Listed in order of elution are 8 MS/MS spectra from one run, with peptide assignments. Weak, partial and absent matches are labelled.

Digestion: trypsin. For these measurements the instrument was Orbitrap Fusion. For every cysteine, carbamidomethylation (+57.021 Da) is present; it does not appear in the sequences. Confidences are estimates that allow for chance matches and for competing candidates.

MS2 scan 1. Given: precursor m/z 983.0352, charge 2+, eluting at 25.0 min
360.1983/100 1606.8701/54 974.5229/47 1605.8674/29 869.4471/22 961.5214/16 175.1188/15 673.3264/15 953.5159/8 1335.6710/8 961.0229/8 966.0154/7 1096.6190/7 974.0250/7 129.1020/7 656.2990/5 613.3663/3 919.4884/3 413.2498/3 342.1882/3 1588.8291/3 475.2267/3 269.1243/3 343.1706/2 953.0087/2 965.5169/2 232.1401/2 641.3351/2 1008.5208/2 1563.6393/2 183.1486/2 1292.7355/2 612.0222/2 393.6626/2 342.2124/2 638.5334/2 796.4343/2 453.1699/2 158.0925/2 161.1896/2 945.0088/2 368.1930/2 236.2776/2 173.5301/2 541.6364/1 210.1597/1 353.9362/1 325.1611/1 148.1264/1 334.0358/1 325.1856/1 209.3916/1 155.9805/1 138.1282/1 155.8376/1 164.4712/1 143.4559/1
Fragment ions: [(158.0925, "y1-NH3"), (175.1188, "y1"), (210.1597, "b2-H2O"), (232.1401, "y2"), (325.1856, "b3-NH3"), (342.1882, "y3-H2O"), (342.2124, "b3"), (343.1706, "y3-NH3"), (360.1983, "y3"), (413.2498, "b4"), (475.2267, "y4"), (613.3663, "b6"), (641.3351, "y11(2+)"), (656.2990, "y6-NH3"), (673.3264, "y6"), (869.4471, "y8"), (974.0250, "precursor-H2O(2+)"), (974.5229, "precursor-NH3(2+)"), (1008.5208, "y9-NH3"), (1096.6190, "b10"), (1292.7355, "b12"), (1335.6710, "y12-NH3"), (1588.8291, "b15-NH3"), (1605.8674, "b15"), (1606.8701, "b15+i")]
Rank 1: KVNATVAQQRPVPTDQGR, very high, 99%

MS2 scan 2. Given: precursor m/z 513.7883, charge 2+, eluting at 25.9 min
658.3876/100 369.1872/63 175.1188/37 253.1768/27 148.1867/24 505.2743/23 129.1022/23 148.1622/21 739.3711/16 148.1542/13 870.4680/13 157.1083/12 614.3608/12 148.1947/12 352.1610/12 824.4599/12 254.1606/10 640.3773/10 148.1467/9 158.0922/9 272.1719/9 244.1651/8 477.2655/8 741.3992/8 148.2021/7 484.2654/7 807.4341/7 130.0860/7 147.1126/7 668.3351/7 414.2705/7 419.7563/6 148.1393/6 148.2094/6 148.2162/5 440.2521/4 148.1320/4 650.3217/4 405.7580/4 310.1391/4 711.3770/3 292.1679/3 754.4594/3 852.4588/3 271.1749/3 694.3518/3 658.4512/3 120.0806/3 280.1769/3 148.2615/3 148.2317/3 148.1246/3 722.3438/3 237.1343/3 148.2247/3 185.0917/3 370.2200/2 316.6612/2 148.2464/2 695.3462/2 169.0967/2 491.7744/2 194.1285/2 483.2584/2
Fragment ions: [(157.1083, "y1-H2O"), (158.0922, "y1-NH3"), (175.1188, "y1"), (237.1343, "b2-NH3"), (254.1606, "b2"), (271.1749, "y2-NH3"), (310.1391, "int(PDP)"), (352.1610, "b3-NH3"), (369.1872, "b3"), (505.2743, "precursor-NH3(2+)"), (640.3773, "y6-H2O"), (650.3217, "b6-H2O"), (658.3876, "y6"), (668.3351, "b6"), (711.3770, "a7"), (722.3438, "b7-NH3"), (739.3711, "b7"), (824.4599, "a8"), (852.4588, "b8"), (870.4680, "y8")]
Rank 1: RPDPTTAIR, very high, 99%

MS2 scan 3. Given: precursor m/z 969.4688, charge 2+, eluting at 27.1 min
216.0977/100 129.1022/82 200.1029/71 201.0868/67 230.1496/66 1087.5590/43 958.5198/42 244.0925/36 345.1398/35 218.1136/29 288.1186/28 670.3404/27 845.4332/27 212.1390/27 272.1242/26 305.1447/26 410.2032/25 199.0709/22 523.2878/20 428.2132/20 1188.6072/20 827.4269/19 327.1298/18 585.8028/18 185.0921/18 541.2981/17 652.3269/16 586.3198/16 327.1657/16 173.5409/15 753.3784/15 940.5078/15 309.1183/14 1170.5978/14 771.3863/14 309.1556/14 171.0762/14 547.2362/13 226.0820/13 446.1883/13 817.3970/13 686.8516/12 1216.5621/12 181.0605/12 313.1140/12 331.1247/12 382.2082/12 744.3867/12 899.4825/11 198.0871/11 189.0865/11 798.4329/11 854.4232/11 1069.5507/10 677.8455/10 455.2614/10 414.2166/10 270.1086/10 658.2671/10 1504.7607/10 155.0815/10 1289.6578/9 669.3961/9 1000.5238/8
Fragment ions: [(171.0762, "b2-H2O"), (189.0865, "b2"), (200.1029, "y2-H2O"), (201.0868, "y2-NH3"), (218.1136, "y2"), (272.1242, "b3-H2O"), (288.1186, "y3-NH3"), (305.1447, "y3"), (313.1140, "int(NES-H2O)"), (327.1298, "int(TNE-H2O)"), (327.1657, "int(PAGT)"), (331.1247, "int(NES)"), (345.1398, "int(TNE)"), (414.2166, "b9-H2O(2+)"), (428.2132, "int(PAGTT)"), (446.1883, "int(TTNE)"), (541.2981, "int(PAGTTI)"), (585.8028, "b12-H2O(2+)"), (586.3198, "b6"), (686.8516, "b14-H2O(2+)"), (744.3867, "b8"), (817.3970, "b16(2+)"), (827.4269, "b9-H2O"), (845.4332, "b9"), (940.5078, "b10-H2O"), (958.5198, "b10"), (1069.5507, "b11-H2O"), (1087.5590, "b11"), (1170.5978, "b12-H2O"), (1188.6072, "b12"), (1289.6578, "b13")]
Rank 1: STTKPAGTTIETTTNESQA, very high, 99%

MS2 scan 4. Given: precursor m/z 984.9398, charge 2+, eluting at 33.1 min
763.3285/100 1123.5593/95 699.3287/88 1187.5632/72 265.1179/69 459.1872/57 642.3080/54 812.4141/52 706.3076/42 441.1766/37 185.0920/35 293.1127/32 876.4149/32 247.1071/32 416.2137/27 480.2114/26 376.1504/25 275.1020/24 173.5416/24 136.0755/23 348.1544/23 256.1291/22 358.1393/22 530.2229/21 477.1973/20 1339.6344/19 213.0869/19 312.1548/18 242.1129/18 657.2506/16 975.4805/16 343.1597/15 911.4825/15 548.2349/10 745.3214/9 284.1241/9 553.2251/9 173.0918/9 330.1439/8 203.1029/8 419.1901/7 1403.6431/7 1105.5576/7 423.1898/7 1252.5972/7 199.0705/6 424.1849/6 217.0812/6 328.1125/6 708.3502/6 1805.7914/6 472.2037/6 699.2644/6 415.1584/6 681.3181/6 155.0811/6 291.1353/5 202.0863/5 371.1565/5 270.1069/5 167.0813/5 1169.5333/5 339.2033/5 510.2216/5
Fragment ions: [(136.0755, "imm Y"), (265.1179, "a2"), (275.1020, "b2-H2O"), (284.1241, "int(GPE)"), (293.1127, "b2"), (312.1548, "int(PDV)"), (376.1504, "b3-H2O"), (416.2137, "y4-CH4SO"), (423.1898, "y3"), (477.1973, "b4-H2O"), (480.2114, "y4"), (548.2349, "b5-H2O"), (642.3080, "y6-CH4SO"), (699.3287, "y7-CH4SO"), (706.3076, "y6"), (745.3214, "y7-H2O"), (763.3285, "y7"), (812.4141, "y8-CH4SO"), (876.4149, "y8"), (911.4825, "y9-CH4SO"), (975.4805, "y9"), (1123.5593, "y11-CH4SO"), (1187.5632, "y11"), (1252.5972, "y12-CH4SO"), (1339.6344, "y13-CH4SO"), (1403.6431, "y13")]
Rank 1: EYTTASEPDVLGPEGM[Oxidation]EK, very high, 99%

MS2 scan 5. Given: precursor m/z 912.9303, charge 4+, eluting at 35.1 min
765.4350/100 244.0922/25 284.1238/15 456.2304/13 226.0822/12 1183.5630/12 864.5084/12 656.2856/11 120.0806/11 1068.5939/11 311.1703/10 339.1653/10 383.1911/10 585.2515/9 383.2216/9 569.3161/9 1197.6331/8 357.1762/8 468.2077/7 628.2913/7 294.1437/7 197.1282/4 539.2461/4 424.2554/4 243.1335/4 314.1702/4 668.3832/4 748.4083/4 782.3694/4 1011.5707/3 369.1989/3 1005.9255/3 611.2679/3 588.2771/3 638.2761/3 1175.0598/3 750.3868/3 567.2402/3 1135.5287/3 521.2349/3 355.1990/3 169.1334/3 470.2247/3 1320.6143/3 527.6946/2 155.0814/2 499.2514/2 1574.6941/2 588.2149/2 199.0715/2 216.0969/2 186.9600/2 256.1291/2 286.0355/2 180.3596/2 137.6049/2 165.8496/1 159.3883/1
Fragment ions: [(120.0806, "imm F"), (155.0814, "int(PG)"), (169.1334, "int(VP-CO)"), (197.1282, "int(VP)"), (216.0969, "a2"), (226.0822, "b2-H2O"), (243.1335, "int(IE)"), (244.0922, "b2"), (284.1238, "int(PGE)"), (314.1702, "int(IEA)"), (339.1653, "b3-H2O"), (357.1762, "b3"), (369.1989, "y3"), (383.1911, "int(PGEV)"), (383.2216, "y7(2+)"), (424.2554, "int(PPTK)"), (456.2304, "y4"), (468.2077, "b4-H2O"), (470.2247, "int(PGEVS)"), (539.2461, "b5-H2O"), (569.3161, "y5"), (585.2515, "int(PGEVSD)"), (611.2679, "b6-NH3"), (628.2913, "b6"), (668.3832, "y6"), (748.4083, "y7-NH3"), (765.4350, "y7"), (782.3694, "b8"), (864.5084, "y8"), (1011.5707, "y9"), (1068.5939, "y10"), (1175.0598, "y21-NH3(2+)"), (1183.5630, "y21(2+)"), (1197.6331, "y11")]
Rank 1: ENIEAAPGEVSDAPPTKQDDEEEEGFVPVISHGR, high, 90%

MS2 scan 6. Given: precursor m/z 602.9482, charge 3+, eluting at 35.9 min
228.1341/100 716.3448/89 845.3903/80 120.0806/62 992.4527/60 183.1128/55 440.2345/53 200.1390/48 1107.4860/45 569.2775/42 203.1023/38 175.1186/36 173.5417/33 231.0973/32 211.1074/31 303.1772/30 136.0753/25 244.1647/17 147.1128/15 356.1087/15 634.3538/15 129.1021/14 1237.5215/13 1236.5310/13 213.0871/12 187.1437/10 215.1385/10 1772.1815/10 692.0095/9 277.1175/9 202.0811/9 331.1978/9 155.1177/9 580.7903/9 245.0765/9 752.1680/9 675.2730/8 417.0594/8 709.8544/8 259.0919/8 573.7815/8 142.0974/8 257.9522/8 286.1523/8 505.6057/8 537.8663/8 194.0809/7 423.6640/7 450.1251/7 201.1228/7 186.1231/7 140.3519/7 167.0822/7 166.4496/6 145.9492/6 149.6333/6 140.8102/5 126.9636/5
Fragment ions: [(120.0806, "imm F"), (175.1186, "y1"), (187.1437, "int(LT-CO)"), (200.1390, "a2"), (203.1023, "int(TE-CO)"), (211.1074, "b2-NH3"), (213.0871, "int(TE-H2O)"), (215.1385, "int(LT)"), (228.1341, "b2"), (231.0973, "int(TE)"), (245.0765, "int(ED)"), (259.0919, "int(EE)"), (277.1175, "int(FE)"), (286.1523, "y2-NH3"), (303.1772, "y2"), (440.2345, "y3"), (569.2775, "y4"), (716.3448, "y5"), (845.3903, "y6"), (992.4527, "y7"), (1107.4860, "y8"), (1236.5310, "y9")]
Rank 1: LNLTEEDFEFEHQR, very high, 99%

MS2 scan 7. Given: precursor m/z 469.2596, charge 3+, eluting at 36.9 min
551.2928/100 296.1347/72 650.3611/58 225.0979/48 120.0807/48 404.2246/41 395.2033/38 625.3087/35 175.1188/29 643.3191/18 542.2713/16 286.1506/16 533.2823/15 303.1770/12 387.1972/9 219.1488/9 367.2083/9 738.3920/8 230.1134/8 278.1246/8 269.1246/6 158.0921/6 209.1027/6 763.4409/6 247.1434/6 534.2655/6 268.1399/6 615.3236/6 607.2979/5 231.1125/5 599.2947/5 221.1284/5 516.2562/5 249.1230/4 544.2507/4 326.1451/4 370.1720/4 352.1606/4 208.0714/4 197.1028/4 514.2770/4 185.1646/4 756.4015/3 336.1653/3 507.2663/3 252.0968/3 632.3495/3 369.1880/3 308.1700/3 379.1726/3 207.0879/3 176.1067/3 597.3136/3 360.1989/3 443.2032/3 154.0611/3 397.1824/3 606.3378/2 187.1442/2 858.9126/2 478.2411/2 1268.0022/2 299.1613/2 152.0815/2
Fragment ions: [(120.0807, "imm F"), (158.0921, "y1-NH3"), (175.1188, "y1"), (197.1028, "a2"), (207.0879, "b2-H2O"), (209.1027, "int(HA)"), (219.1488, "int(VF-CO)"), (221.1284, "int(FT-CO)"), (225.0979, "b2"), (230.1134, "int(TQ)"), (231.1125, "int(FT-H2O)"), (247.1434, "int(VF)"), (249.1230, "int(FT)"), (268.1399, "a3"), (278.1246, "b3-H2O"), (286.1506, "y2-NH3"), (296.1347, "b3"), (303.1770, "y2"), (308.1700, "int(HAV)"), (367.2083, "a4"), (387.1972, "y3-NH3"), (395.2033, "b4"), (404.2246, "y3"), (514.2770, "a5"), (533.2823, "y4-H2O"), (534.2655, "y4-NH3"), (542.2713, "b5"), (551.2928, "y4"), (615.3236, "a6"), (625.3087, "b6-H2O"), (632.3495, "y5-H2O"), (643.3191, "b6"), (650.3611, "y5"), (738.3920, "b7-H2O"), (756.4015, "b7"), (763.4409, "y6")]
Rank 1: SHAVFTIVFTQR, very high, 99%

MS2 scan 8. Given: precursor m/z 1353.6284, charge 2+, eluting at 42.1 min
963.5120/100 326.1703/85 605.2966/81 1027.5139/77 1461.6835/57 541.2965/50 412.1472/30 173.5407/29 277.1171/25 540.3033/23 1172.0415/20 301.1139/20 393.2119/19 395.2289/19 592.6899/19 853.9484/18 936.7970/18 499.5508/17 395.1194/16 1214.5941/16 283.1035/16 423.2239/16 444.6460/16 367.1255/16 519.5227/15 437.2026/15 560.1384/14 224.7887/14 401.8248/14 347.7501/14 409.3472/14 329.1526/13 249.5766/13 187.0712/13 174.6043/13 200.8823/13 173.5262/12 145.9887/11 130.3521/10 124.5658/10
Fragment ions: [(277.1171, "y2-NH3"), (283.1035, "b3-H2O"), (301.1139, "b3"), (326.1703, "int(PLD)"), (393.2119, "y3"), (412.1472, "b4-H2O"), (423.2239, "int(PPDL)"), (540.3033, "int(PLDLT)"), (541.2965, "y5-CH4SO"), (605.2966, "y5"), (963.5120, "y9-CH4SO"), (1027.5139, "y9"), (1461.6835, "y13")]
Rank 1: ENGEFEPLDLTPYSSPPDLPDVM[Oxidation]K, low, 60%; other, low, 40%